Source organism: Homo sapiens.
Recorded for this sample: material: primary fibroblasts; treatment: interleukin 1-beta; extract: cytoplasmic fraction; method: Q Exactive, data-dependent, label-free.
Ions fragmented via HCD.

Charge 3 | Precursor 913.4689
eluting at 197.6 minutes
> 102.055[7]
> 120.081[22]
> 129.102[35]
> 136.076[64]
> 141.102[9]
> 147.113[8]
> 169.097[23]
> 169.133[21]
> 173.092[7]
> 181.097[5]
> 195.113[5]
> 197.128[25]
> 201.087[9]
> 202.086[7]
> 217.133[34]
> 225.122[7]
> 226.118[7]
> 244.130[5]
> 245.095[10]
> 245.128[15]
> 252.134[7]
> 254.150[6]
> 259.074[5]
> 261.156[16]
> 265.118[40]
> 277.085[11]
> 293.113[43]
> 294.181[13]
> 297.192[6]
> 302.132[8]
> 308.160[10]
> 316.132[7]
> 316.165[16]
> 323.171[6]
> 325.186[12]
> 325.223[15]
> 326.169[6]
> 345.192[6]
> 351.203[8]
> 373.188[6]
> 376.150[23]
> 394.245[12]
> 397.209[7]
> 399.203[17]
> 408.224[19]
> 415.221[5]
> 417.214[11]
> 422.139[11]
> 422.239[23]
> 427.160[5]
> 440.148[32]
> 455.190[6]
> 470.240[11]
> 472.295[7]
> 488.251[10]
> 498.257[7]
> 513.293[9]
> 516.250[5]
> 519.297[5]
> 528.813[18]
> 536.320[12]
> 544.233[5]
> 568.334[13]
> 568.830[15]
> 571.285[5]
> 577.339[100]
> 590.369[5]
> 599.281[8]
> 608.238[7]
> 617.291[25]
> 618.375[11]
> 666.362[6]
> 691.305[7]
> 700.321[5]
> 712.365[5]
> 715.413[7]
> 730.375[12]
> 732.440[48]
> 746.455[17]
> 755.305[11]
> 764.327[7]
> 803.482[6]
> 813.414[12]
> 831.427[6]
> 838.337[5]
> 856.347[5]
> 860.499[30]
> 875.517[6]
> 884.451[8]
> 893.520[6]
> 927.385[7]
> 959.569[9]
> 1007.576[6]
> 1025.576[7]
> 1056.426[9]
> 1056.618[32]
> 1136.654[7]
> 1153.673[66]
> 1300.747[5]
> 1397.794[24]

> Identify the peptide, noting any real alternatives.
{"YEM[+15.9949]PAFTAELTAPFPPVGAPVKFNK": 0.99}

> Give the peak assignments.
577.339 (y11 2+) | 1153.673 (y11) | 136.076 (imm Y) | 732.440 (y6) | 293.113 (b2) | 265.118 (a2) | 129.102 (y1-H2O) | 217.133 (internal PF-CO) | 440.148 (b3) | 1056.618 (y10) | 860.499 (y8) | 617.291 (internal PAFTAE) | 197.128 (internal PV) | 1397.794 (y13) | 376.150 (b3-CH4SO) | 169.097 (internal PA) | 422.239 (y8-NH3 2+) | 120.081 (imm F) | 169.133 (internal PV-CO) | 408.224 (y3) | 528.813 (y10 2+) | 316.165 (internal PAF) | 261.156 (y2) | 325.223 (internal PVK) | 568.830 (y11-NH3 2+) | 245.128 (internal PF) | 294.181 (internal PPV) | 325.186 (internal PVGA) | 536.320 (y4) | 755.305 (b6) | 422.139 (b3-H2O) | 417.214 (internal PAFT) | 277.085 (internal EM[+15.9949]) | 245.095 (internal M[+15.9949]P) | 488.251 (internal PAFTA) | 201.087 (internal AE) | 141.102 (internal PA-CO) | 959.569 (y9) | 1056.426 (b9) | 302.132 (internal TAE) | 147.113 (y1) | 351.203 (internal PPVG) | 173.092 (internal TA) | 226.118 (internal GAP) | 608.238 (b5) | 691.305 (b6-CH4SO) | 102.055 (imm E) | 927.385 (b8) | 316.132 (internal M[+15.9949]PA) | 472.295 (internal PVKF) | 715.413 (y6-NH3) | 1136.654 (y11-NH3) | 803.482 (y7) | 254.150 (internal PVG) | 195.113 (internal PP) | 519.297 (y4-NH3) | 259.074 (internal EM[+15.9949]-H2O) | 415.221 (internal TAEL) | 244.130 (y2-NH3) | 856.347 (b7) | 838.337 (b7-H2O) | 1300.747 (y12)

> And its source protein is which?
Collagen alpha-1(VIII) chain (COL8A1, P27658), residues 613 to 637.